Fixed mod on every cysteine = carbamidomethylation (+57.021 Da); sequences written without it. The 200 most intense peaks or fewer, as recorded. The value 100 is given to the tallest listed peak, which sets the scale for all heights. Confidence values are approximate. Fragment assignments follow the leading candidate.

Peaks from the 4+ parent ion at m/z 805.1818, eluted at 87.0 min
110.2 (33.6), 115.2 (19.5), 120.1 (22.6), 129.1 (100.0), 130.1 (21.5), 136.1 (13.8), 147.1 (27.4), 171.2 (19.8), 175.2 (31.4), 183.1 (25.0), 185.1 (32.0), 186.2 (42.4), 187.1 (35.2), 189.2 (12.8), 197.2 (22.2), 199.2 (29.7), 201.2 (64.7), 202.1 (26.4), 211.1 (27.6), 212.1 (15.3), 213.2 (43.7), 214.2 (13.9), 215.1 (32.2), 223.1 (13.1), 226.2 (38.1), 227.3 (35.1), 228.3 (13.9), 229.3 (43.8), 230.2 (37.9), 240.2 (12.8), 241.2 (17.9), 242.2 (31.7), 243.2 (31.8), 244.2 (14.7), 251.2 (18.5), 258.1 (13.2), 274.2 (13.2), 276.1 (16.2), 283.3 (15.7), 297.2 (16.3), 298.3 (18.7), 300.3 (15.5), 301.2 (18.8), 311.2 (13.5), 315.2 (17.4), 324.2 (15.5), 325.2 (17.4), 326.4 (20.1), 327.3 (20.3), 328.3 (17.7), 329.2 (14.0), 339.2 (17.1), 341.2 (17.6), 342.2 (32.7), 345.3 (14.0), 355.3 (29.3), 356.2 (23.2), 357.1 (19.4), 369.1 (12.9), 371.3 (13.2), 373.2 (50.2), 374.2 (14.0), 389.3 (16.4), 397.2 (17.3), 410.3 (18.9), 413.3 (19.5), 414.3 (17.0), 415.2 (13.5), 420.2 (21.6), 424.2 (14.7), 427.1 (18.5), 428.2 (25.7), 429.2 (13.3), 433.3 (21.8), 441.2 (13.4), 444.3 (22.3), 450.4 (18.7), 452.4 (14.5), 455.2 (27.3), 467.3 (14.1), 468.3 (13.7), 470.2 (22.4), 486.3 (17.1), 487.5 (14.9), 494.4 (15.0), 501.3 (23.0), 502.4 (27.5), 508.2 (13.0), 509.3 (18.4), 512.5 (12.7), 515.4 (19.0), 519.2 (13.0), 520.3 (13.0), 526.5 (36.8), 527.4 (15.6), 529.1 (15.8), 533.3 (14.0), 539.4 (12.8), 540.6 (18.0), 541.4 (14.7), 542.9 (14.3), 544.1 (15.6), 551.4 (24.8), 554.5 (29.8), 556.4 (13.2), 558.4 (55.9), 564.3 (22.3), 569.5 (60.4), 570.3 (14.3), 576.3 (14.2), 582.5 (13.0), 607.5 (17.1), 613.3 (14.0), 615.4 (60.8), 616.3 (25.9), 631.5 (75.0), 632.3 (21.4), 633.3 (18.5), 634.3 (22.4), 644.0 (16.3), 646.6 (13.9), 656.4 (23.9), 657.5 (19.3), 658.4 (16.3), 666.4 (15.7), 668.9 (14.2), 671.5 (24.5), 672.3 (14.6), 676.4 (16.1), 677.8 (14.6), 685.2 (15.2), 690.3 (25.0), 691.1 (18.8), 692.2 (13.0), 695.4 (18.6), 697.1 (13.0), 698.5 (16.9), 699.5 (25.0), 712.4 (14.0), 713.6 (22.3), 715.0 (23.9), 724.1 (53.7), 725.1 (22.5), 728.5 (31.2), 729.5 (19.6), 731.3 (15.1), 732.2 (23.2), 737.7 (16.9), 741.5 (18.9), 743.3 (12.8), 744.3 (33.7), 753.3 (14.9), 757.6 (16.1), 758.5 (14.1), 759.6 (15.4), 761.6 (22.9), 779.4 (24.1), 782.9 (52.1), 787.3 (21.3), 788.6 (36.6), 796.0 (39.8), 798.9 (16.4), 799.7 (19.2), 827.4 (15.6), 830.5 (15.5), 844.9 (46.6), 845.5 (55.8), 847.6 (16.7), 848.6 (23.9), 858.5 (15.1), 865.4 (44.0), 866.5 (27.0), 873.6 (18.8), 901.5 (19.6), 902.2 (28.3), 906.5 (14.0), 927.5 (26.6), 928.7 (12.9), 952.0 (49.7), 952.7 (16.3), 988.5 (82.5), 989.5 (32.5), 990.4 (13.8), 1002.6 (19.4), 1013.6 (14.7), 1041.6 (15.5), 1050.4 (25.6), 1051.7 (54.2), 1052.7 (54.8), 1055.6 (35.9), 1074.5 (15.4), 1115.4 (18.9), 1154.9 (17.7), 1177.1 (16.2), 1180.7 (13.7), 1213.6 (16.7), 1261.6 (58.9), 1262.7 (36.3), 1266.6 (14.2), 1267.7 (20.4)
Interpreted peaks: [(988.5, "b9"), (631.5, "y11++"), (615.4, "y5"), (569.5, "b5"), (1261.6, "y11"), (1051.7, "y9"), (724.1, "y13++"), (373.2, "y3"), (952.0, "y17++"), (844.9, "y15++"), (865.4, "y7"), (788.6, "y14++"), (1262.7, "y11 13C"), (110.2, "H immonium"), (989.5, "b9 13C"), (242.2, "b2"), (175.2, "y1"), (728.5, "y6"), (355.3, "b3"), (502.4, "y4"), (866.5, "y7 13C"), (616.3, "y5 13C"), (656.4, "b6"), (470.2, "b4"), (713.6, "b7"), (327.3, "a3"), (901.5, "y16++"), (1002.6, "y18++"), (1115.4, "y20++"), (873.6, "b8"), (1213.6, "b11"), (276.1, "y2"), (570.3, "b5 13C"), (374.2, "y3 13C")]
Candidates, best first:
1. KIIDVSGCDPQTTLLEGKPLADHLLEPTR as its M+1 isotope | very likely, 90%
Calculated monoisotopic mass: 3215.6860 Da; Matched intensity: 26%; Precursor neutral mass: 3216.698 Da (M+1 peak); Stretches of unproven order: K1-I2, P10-Q11, G17-K18, P19-L20, A21-D22

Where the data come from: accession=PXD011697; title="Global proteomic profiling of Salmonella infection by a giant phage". Sample species: Salmonella phage SPN3US. Conditions of this sample: material: cells; medium: M9CA medium with glucose. The protein sample was treated with trypsin for digestion. Data acquired on Orbitrap Fusion Lumos. Fragment m/z values are accurate only to about 0.5.